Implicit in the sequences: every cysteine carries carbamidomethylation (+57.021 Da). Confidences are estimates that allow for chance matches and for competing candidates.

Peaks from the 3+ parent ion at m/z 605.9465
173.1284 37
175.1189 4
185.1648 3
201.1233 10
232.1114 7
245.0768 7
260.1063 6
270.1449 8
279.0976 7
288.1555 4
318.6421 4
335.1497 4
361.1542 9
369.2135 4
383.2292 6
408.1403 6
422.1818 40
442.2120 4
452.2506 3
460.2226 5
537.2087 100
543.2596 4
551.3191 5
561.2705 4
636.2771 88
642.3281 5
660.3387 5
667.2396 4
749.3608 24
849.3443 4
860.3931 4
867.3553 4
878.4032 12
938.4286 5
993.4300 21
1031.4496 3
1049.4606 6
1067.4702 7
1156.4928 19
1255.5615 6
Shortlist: {"SISLCVYDELVDSCR": "secure"}
PTMs: only the fixed ones
Elemental formula: C75H122N20O28S2
Precursor error: -0.1 ppm
Explained intensity: 93%
Bond coverage: 12 of 14
From protein: DNA replication licensing factor MCM4 (MCM4, P30665)
Residues: 414-428
Organism: Saccharomyces cerevisiae
Observed mass: 1814.818 Da
Identified fragments:
m/z 173.1284: a2
m/z 175.1189: y1
m/z 201.1233: b2
m/z 232.1114: CV-28 internal
m/z 245.0768: DE internal
m/z 260.1063: CV internal
m/z 270.1449: b3-18
m/z 279.0976: YD internal
m/z 288.1555: b3
m/z 318.6421: y5^2+
m/z 335.1497: y2
m/z 361.1542: SLC internal
m/z 383.2292: b4-18
m/z 408.1403: YDE internal
m/z 422.1818: y3
m/z 460.2226: SLCV internal
m/z 537.2087: y4
m/z 543.2596: b5-18
m/z 561.2705: b5
m/z 636.2771: y5
m/z 642.3281: b6-18
m/z 660.3387: b6
m/z 749.3608: y6
m/z 860.3931: y7-18
m/z 878.4032: y7
m/z 938.4286: b8
m/z 993.4300: y8
m/z 1049.4606: b9-18
m/z 1067.4702: b9
m/z 1156.4928: y9
m/z 1255.5615: y10

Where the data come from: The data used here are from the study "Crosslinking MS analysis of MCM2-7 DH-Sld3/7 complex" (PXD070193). Material from Saccharomyces cerevisiae was analysed. Sample details: run type: fraction series; material: purified MCM2-7 double hexamer-Sld3/Sld7 protein complex; treatment: BS3 crosslinking; dose: 5 mM BS3; extract: tryptic peptides, size exclusion enriched crosslinked peptides; fraction: SEC fraction 10. Enzyme used for proteolysis: trypsin. Recorded on Orbitrap Fusion Lumos.